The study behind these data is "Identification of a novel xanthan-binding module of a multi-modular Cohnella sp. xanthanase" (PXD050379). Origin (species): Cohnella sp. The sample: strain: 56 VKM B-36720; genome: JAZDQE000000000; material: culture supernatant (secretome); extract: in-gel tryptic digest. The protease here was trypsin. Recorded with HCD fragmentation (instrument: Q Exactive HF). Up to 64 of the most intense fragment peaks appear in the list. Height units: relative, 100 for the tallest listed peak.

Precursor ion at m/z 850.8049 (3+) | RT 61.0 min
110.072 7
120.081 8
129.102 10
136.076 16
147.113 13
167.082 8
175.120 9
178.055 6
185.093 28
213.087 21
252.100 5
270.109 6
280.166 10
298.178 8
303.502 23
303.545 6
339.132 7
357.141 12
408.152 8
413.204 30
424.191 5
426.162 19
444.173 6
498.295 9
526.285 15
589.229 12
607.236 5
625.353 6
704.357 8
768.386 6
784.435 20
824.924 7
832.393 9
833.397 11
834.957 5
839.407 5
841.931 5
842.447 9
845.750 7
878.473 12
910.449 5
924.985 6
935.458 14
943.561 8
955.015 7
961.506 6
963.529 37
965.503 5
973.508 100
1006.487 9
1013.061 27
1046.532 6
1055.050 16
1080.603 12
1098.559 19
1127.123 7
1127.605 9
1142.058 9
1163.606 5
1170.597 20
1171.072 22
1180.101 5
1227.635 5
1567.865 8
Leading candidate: PSIDIVGISTPNLYHSEIAIAALR
Confidence: very likely, 90%
Mods: none
Formula: C115H188N30O35
Calculated monoisotopic mass: 2549.3853 Da
Precursor error: +3.0 ppm
Matched intensity: 37%
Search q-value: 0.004
Cleavage: one end was not made by the enzyme
Residues the ladder does not order: P1-S2, G7-I8, N12-H15, S16-L23
Identified fragments:
m/z 963.53: y18²⁺
m/z 413.20: b4
m/z 185.09: b2
m/z 1013.06: y19²⁺
m/z 784.44: y14²⁺
m/z 136.08: immonium Y
m/z 526.29: b5
m/z 878.47: y16²⁺
m/z 1080.60: b11
m/z 280.17: b3-H2O
m/z 175.12: y1
m/z 498.30: a5
m/z 943.56: y9
m/z 167.08: b2-H2O
m/z 1567.87: y14
m/z 298.18: b3
m/z 110.07: immonium H
m/z 1127.12: y21²⁺
m/z 955.02: y18-NH3²⁺
m/z 625.35: b6
m/z 834.96: y15²⁺